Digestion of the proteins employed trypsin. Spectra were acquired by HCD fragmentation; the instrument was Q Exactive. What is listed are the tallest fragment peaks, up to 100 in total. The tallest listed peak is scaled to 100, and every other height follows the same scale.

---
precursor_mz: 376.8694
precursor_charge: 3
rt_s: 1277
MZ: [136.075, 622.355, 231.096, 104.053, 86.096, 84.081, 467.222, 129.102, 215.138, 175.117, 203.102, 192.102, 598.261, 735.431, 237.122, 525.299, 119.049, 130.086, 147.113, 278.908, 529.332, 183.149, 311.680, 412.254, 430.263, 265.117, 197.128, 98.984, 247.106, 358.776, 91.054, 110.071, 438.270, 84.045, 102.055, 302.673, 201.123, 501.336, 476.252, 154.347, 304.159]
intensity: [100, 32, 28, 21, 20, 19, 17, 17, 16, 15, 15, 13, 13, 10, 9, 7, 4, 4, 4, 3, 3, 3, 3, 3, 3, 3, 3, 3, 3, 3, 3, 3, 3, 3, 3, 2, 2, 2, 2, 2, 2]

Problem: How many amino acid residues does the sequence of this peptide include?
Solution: 9 residues in total.

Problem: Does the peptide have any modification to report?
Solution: No, none.

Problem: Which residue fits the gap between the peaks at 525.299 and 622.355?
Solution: gap=97.056; residue=proline (P); residue mass=97.053

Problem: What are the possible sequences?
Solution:
1. YTELPSYKK	0.99

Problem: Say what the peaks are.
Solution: 147.113: y1 | 438.270: y3 | 525.299: y4 | 622.355: y5 | 311.680: y5++ | 735.431: y6 | 265.117: b2 | 129.102: y1-H2O | 130.086: y1-NH3 | 302.673: y5-H2O++ | 247.106: b2-H2O | 237.122: a2 | 203.102: internal-TE-CO | 231.096: internal-TE | 476.252: internal-PSYK | 84.045: immonium E-H2O | 84.081: immonium K-NH3 | 86.096: immonium L/I | 102.055: immonium E | 136.075: immonium Y

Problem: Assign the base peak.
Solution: At m/z 136.075 the ion is immonium Y, which denotes the immonium ion of tyrosine.

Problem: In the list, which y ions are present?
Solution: y1, y3, y4, y5 and y6.